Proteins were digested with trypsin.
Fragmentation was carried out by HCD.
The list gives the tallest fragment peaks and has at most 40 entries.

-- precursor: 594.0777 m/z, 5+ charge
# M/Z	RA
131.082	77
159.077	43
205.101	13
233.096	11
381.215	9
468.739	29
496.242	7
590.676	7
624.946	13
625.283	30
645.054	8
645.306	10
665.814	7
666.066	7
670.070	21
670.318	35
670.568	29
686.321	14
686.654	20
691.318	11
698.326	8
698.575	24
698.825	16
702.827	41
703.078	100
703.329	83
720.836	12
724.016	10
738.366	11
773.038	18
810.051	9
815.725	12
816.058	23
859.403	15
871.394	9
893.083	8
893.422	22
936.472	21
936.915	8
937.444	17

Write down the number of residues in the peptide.
Number of residues: 25.

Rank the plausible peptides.
SAMTMQFISHRFPEDHDPTIEDAYK (confident)

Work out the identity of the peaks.
a2 at 131.082; b2 at 159.077; y3 at 381.215; y8^2 at 468.739; y4 at 496.242; parent-NH3^5 at 590.676; y5 at 625.283; y17^3 at 686.321; y17^3+i at 686.654; y18^3 at 724.016; y6 at 738.366; y19^3 at 773.038; y20^3 at 815.725; y20^3+i at 816.058; y21^3 at 859.403; y22^3 at 893.083; y22^3+i at 893.422; y8 at 936.472

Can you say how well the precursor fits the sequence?
Error in ppm: +4.9 (calculated m/z 594.0748).

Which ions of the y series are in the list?
y3, y4, y5, y6, y8, y17, y18, y19, y20, y21 and y22.

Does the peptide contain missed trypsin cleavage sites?
1 left uncut: after R11.